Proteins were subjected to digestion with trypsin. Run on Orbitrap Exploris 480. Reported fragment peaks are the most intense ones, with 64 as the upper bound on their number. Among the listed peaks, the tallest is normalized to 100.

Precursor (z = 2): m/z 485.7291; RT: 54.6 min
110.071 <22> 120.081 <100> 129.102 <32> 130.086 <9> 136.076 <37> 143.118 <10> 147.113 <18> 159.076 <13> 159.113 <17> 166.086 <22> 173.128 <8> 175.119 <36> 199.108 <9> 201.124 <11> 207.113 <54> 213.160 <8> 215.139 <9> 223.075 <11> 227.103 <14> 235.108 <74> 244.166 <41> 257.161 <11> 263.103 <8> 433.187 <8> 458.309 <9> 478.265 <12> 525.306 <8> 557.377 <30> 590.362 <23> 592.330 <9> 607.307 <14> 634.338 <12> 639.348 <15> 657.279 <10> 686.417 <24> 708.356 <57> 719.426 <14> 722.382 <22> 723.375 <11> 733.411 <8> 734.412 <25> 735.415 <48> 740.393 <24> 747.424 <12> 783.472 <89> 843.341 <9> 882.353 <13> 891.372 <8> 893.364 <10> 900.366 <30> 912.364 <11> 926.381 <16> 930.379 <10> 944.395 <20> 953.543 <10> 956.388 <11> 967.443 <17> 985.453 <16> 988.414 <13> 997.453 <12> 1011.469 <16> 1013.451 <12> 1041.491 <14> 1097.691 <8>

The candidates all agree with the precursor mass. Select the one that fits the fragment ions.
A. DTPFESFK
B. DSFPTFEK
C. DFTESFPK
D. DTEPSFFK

DFTESFPK, choice C.

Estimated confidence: 0.98
Peaks accounted for: y1 = 147.113 | y2 = 244.166 | y4 = 478.265 | y5 = 607.307 | y6 = 708.356 | b2 = 263.103 | y1-H2O = 129.102 | y1-NH3 = 130.086 | a2 = 235.108 | imm F = 120.081